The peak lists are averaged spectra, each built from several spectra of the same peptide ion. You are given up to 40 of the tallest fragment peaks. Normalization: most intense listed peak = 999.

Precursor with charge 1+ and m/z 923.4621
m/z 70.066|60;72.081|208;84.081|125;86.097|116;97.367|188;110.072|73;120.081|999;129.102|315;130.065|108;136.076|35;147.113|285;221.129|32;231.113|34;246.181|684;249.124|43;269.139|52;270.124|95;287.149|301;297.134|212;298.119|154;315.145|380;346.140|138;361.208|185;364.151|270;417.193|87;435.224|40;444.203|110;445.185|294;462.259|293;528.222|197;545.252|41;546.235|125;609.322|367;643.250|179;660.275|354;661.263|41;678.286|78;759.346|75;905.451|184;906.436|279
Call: QWFTDVK, 99%
Chemical formula: C44H62N10O12
Theoretical neutral mass: 922.4549 Da
Share of listed intensity explained: 74%
Bond coverage: 5 of 6
Taxon: Escherichia coli
Stretches of unproven order: Q1-W2
Fragment matches: 147.113 y1 | 246.181 y2 | 361.208 y3 | 462.259 y4 | 609.322 y5 | 315.145 b2 | 678.286 b5 | 129.102 y1-H2O | 545.252 b4-H2O | 546.235 b4-NH3 | 660.275 b5-H2O | 661.263 b5-NH3 | 759.346 b6-H2O | 287.149 a2 | 905.451 precursor-H2O | 906.436 precursor-NH3 | 221.129 internal FT-CO | 231.113 internal FT-H2O | 249.124 internal FT | 346.140 internal FTD-H2O | 364.151 internal FTD | 72.081 imm. V | 84.081 imm. K-NH3 | 120.081 imm. F

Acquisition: Origin (species): Escherichia coli. How were the ions fragmented? By HCD.